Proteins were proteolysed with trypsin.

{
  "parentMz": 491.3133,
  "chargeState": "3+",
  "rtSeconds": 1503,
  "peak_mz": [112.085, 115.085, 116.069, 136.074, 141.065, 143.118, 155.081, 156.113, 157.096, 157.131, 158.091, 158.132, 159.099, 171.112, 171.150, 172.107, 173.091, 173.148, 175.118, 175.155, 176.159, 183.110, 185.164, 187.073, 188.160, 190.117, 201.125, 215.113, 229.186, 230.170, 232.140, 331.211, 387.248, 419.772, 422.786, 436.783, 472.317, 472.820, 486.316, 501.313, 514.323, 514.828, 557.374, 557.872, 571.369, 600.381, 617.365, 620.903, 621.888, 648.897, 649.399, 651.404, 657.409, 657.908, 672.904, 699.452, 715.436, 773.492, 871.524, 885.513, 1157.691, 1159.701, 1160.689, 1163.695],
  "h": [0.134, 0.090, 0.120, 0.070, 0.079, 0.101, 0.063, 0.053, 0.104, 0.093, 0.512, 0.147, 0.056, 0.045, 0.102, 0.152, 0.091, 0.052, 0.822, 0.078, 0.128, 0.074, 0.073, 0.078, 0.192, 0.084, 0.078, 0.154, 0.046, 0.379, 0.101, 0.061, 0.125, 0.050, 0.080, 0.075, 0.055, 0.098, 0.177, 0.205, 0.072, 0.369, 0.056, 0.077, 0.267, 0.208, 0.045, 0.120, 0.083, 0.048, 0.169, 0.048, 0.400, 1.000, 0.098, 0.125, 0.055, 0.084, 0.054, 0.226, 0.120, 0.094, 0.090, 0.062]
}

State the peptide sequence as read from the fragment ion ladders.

The neutral mass of the precursor (m/z 491.3133, 3+) is 1470.918 Da.

y ladder, read from the C-terminal end, beginning with water plus a proton (19.018):
y1 175.118: +156.100 = R
y2 232.140: +57.022 = G
y3 331.211: +99.071 = V
y5 501.313: +170.102 = a gap that may be A + V, or G + L/I (this step gives no order)
y6 600.381: +99.068 = V
y7 699.452: +99.071 = V
y(n) 885.513: +186.061 = a gap that may be W, or A + D, or E + G (this step gives no order)
MH+ - last y ion: 586.41 = K(+229.16) with the terminal +229.16

Sequence with mass gaps: [TMT6plex]-K[TMT6plex]<186.061>VV<170.102>VGR.

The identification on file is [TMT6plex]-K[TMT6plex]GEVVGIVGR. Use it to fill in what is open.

GE accounts for the 186.061 gap (calc. 186.064).
GI accounts for the 170.102 gap (calc. 170.106).
Total: 1470.929 Da calculated, 1470.918 Da from the precursor.

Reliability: 99%
Peak annotations: 112.085 = Imm-R-NH3, 158.091 = y1-NH3, 175.118 = y1, 215.113 = y2-NH3, 230.170 = intact tag, 232.140 = y2, 331.211 = y3, 387.248 = b3^2, 436.783 = b4^2, 486.316 = b5^2, 501.313 = y5, 514.828 = b6^2, 571.369 = b7^2, 600.381 = y6, 620.903 = b8^2, 699.452 = y7, 773.492 = b3, 885.513 = y9